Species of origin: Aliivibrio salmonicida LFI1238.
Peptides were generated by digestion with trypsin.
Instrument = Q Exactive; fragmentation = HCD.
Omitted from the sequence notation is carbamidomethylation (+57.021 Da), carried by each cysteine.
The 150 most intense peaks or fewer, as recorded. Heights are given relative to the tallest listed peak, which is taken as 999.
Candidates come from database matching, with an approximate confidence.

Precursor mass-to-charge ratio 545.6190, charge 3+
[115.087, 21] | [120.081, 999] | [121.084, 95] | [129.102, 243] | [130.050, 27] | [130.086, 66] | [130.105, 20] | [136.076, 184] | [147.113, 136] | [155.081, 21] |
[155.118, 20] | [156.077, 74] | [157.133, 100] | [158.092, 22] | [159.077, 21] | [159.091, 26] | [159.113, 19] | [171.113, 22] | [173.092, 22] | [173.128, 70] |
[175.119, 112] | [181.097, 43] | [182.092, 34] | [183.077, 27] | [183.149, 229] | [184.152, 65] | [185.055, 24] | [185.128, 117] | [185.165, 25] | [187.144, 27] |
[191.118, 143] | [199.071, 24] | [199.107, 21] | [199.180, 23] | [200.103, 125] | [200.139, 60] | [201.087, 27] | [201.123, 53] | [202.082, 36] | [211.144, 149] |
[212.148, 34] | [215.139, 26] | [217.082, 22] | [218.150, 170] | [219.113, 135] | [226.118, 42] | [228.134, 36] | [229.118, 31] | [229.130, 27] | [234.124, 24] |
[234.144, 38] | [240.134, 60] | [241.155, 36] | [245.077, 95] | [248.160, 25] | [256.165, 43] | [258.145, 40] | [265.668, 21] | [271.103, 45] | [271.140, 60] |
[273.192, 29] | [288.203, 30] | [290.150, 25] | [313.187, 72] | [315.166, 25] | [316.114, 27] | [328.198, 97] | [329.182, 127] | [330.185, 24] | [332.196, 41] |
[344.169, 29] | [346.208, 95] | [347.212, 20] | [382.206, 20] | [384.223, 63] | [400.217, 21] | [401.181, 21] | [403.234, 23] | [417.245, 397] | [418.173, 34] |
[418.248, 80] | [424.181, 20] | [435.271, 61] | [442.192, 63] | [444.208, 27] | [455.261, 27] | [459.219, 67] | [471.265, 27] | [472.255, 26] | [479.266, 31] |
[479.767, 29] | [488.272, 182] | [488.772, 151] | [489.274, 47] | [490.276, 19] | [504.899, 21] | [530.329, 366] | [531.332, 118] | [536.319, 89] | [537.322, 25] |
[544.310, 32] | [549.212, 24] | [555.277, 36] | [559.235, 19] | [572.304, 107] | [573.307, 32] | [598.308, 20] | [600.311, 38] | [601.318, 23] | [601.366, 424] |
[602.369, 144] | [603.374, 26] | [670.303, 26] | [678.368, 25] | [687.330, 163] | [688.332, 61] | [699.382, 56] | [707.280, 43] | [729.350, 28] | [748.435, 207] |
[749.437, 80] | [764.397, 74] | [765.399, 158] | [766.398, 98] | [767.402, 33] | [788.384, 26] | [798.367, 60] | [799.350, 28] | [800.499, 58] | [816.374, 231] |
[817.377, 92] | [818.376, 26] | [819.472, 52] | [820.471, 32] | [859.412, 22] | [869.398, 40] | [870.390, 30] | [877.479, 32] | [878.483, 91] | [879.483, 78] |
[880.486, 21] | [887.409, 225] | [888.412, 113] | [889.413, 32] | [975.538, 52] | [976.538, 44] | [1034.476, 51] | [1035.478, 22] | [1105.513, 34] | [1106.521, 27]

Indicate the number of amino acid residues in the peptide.
Length: 15 residues.

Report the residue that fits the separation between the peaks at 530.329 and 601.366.
That is a gap of 71.037, so it matches alanine (A) (residue mass 71.037).

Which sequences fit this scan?
1. KESNLDEAFALAQAK [99%]

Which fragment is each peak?
120.081	F immonium
121.084	F immonium 13C
129.102	y1-H2O
130.086	y1-NH3
130.105	y1-H2O 13C
147.113	y1
157.133	int. AL-CO
173.092	b3++
183.077	int. EA-H2O
185.128	int. AL
191.118	int. AF-CO
199.071	int. ES-H2O
200.103	int. AQ
200.139	y2-H2O
201.087	int. EA
201.123	y2-NH3
202.082	int. SN
217.082	int. ES
218.150	y2
219.113	int. AF
228.134	int. NL
229.118	int. LD
240.134	b2-H2O
245.077	int. DE
256.165	int. ALA
258.145	b2
265.668	y5++
271.140	int. AQA
290.150	int. AFA
313.187	int. LAQ
315.166	int. SNL
316.114	int. DEA
328.198	y3-H2O
329.182	y3-NH3
330.185	y3-NH3 13C
332.196	int. FAL
344.169	b6++
346.208	y3
347.212	y3 13C
384.223	int. ALAQ
400.217	y4-NH3
403.234	int. AFAL
417.245	y4
418.248	y4 13C
442.192	b4-NH3
444.208	b8++
459.219	b4
530.329	y5
531.332	y5 13C
544.310	a5
555.277	b5-NH3
572.304	b5
573.307	b5 13C
601.366	y6
602.369	y6 13C
603.374	y6 13C2
670.303	b6-NH3
687.330	b6
688.332	b6 13C
748.435	y7
749.437	y7 13C
798.367	b7-H2O
799.350	b7-NH3
816.374	b7
817.377	b7 13C
818.376	b7 13C2
819.472	y8
820.471	y8 13C
859.412	a8
869.398	b8-H2O
870.390	b8-NH3
887.409	b8
888.412	b8 13C
889.413	b8 13C2
1034.476	b9
1035.478	b9 13C
1105.513	b10
1106.521	b10 13C

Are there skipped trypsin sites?
1 in total, after K1.